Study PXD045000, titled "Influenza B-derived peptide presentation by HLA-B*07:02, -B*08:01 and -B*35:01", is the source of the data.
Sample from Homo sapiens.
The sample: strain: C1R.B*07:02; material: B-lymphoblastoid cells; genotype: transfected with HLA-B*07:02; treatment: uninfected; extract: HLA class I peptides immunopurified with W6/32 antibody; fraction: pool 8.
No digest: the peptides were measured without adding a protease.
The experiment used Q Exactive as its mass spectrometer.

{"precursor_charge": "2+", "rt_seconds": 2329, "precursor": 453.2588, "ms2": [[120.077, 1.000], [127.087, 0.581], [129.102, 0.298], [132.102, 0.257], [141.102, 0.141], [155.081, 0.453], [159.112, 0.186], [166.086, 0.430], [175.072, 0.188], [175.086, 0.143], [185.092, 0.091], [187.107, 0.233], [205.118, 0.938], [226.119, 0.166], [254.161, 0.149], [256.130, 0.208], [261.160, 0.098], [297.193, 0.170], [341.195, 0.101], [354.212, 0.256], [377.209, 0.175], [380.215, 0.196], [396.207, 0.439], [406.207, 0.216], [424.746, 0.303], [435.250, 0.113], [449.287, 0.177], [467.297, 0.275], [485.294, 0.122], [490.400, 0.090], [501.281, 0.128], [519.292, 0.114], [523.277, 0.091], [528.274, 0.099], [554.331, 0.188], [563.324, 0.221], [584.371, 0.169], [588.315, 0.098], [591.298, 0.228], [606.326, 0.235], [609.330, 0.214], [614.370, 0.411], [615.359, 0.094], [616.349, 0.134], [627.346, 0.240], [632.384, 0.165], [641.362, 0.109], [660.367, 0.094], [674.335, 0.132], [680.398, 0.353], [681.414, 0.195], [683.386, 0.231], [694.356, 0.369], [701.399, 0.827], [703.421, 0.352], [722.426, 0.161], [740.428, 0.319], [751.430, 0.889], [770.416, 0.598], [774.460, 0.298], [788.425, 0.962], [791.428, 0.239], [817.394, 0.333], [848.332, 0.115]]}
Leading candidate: GPAKIFSSV - confident, 99%
Mods: none; Molecular formula: C42H68N10O12; Calculated monoisotopic mass: 904.5018 Da; Error: +1.4 ppm; Intensity explained: 46%; Cleavages seen: 8 of 8; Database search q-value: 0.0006; Source protein: (E3-independent) E2 ubiquitin-conjugating enzyme (UBE2O, Q9C0C9); Residues: 268-276; Precursor neutral mass: 904.503 Da; Order taken from the database: none
Peak labels: 127.087 [a2]; 155.081 [b2]; 175.072 [int(SS)]; 187.107 [y2-H2O]; 205.118 [y2]; 226.119 [b3]; 261.160 [int(IF)]; 297.193 [int(PAK)]; 354.212 [b4]; 424.746 [y8++]; 449.287 [b5-H2O]; 467.297 [b5]; 614.370 [b6]; 680.398 [y6]; 683.386 [b7-H2O]; 701.399 [b7]; 751.430 [y7]; 770.416 [b8-H2O]; 788.425 [b8]